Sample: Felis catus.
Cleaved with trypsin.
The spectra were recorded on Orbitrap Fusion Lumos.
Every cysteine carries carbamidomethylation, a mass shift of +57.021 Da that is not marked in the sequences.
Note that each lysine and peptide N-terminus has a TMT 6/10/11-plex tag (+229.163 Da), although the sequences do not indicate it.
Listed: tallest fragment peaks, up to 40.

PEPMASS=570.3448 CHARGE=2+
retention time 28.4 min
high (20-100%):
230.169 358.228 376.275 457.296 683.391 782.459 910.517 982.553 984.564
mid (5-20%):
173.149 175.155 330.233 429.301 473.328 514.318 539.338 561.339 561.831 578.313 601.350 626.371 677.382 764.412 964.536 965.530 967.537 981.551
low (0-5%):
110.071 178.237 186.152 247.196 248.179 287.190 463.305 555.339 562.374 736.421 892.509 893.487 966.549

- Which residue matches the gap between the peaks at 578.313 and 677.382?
  The difference is 99.069, which corresponds to valine (V), residue mass 99.068.

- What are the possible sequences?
  GAGYVSK (confidence 98%)

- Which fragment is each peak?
  - whole tag, 230.169
- y5, 782.459
- b2, 358.228
- y1, 376.275
- prec-NH3^2+, 561.831
- a2, 330.233
- prec-H2O^2+, 561.339
- b6, 764.412
- b4, 578.313
- b5, 677.382
- y3, 562.374
- a6, 736.421
- y2, 463.305
- b1, 287.190

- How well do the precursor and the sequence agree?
  Calc. m/z 570.3449, error -0.1 ppm.

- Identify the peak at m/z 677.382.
  The signal at m/z 677.382 is annotated b5: the first 5 residues (GAGYV), charge 1+.

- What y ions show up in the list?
  y1, y2, y3 and y5.